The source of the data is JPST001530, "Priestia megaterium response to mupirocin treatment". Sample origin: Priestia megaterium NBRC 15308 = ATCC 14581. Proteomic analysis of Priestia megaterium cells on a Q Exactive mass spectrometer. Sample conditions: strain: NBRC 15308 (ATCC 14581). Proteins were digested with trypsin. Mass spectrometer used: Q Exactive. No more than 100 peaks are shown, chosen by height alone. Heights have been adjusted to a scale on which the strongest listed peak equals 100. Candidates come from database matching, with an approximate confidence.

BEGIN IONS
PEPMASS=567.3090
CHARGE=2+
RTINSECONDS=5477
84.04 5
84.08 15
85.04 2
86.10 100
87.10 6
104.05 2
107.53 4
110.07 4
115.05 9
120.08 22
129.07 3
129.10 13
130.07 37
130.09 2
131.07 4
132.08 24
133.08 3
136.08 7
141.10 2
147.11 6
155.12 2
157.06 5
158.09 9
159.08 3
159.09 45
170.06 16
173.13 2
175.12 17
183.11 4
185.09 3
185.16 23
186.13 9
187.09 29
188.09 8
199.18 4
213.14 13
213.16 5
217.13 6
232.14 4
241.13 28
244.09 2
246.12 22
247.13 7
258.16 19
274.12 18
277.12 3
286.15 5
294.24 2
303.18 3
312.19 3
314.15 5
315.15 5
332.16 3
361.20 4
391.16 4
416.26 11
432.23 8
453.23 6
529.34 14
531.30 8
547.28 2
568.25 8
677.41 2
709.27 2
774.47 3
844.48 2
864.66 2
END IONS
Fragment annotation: y1 = 175.12; y2 = 232.14; y3 = 303.18; y4 = 416.26; y5 = 529.34; b2 = 274.12; y1-NH3 = 158.09; y3-NH3 = 286.15; a2 = 246.12; int(AG) = 129.07; int(SP) = 185.09; int(SPF-H2O) = 314.15; int(SPF) = 332.16; L/I immonium = 86.10; F immonium = 120.08; W immonium = 159.09; L/I immonium+i = 87.10; a2+i = 247.13
Potential peptides:
1) SWSPFLLAGR (99%)
Modified residues: none
Elemental formula: C54H80N14O13
Error: +0.5 ppm
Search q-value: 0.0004
Protein match: D-isomer specific 2-hydroxyacid dehydrogenase, NAD binding domain protein (BG04_1966, A0A0B6AJ63)
Species: Priestia megaterium
Measured neutral mass: 1132.603 Da
Stretches of unproven order: S1-W2, S3-F5